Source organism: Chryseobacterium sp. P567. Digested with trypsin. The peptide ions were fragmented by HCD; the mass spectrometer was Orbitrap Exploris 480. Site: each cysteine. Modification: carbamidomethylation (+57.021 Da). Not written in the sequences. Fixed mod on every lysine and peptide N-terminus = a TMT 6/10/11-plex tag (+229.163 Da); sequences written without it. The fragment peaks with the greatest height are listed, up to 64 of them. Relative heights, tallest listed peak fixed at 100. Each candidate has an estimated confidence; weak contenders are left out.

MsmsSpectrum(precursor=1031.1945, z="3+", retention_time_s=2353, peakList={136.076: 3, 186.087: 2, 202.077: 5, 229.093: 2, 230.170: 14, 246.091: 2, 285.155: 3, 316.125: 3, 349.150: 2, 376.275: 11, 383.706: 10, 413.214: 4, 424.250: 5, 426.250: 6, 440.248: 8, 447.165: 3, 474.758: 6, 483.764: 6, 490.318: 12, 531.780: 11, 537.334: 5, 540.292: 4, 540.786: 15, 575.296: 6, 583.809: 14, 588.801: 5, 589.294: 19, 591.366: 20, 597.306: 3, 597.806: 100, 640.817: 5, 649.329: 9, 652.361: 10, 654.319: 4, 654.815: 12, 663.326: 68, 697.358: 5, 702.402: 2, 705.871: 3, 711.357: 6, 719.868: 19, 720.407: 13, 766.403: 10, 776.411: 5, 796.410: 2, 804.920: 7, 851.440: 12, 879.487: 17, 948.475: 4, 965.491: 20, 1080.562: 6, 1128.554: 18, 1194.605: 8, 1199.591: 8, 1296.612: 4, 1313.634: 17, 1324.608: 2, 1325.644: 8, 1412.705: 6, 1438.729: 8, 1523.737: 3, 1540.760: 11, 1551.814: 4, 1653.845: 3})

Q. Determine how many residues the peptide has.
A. Peptide length = 24 residues.

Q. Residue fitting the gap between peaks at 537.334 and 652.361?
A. The spacing of 115.027 matches aspartate (D), whose residue mass is 115.027.

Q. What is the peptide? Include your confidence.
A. GHLDNISNNMLIGAVNAYNMETNK
Estimated probability: 0.99
Not ruled out: nothing close

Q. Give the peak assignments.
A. 376.275 (y(1)) | 490.318 (y(2)) | 591.366 (y(3)) | 720.407 (y(4)) | 851.440 (y(5)) | 965.491 (y(6)) | 1128.554 (y(7)) | 1199.591 (y(8)) | 1313.634 (y(9)) | 1412.705 (y(10)) | 1540.760 (y(12)) | 1653.845 (y(13)) | 424.250 (b(2)) | 537.334 (b(3)) | 652.361 (b(4)) | 766.403 (b(5)) | 383.706 (b(5)^2+) | 879.487 (b(6)) | 440.248 (b(6)^2+) | 483.764 (b(7)^2+) | 1080.562 (b(8)) | 540.786 (b(8)^2+) | 1194.605 (b(9)) | 597.806 (b(9)^2+) | 1325.644 (b(10)) | 663.326 (b(10)^2+) | 1438.729 (b(11)) | 719.868 (b(11)^2+) | 1551.814 (b(12)) | 776.411 (b(12)^2+) | 804.920 (b(13)^2+) | 702.402 (y(4)-H2O) | 1296.612 (y(9)-NH3) | 1523.737 (y(12)-NH3) | 474.758 (b(7)-H2O^2+) | 531.780 (b(8)-H2O^2+) | 588.801 (b(9)-H2O^2+) | 589.294 (b(9)-NH3^2+) | 654.319 (b(10)-H2O^2+) | 654.815 (b(10)-NH3^2+) | 711.357 (b(11)-NH3^2+) | 796.410 (b(13)-NH3^2+) | 186.087 (int. NA) | 229.093 (int. NN) | 246.091 (int. NM) | 285.155 (int. AVN) | 316.125 (int. SNN) | 349.150 (int. NAY) | 447.165 (int. SNNM) | 136.076 (imm. Y) | 230.170 (tag ion)

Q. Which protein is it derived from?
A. Aconitate hydratase A (AOB46_09485, A0A0N0ZYA3, Chryseobacterium indologenes), residues 583 to 606; the same sequence is also encoded elsewhere (other genes: 2).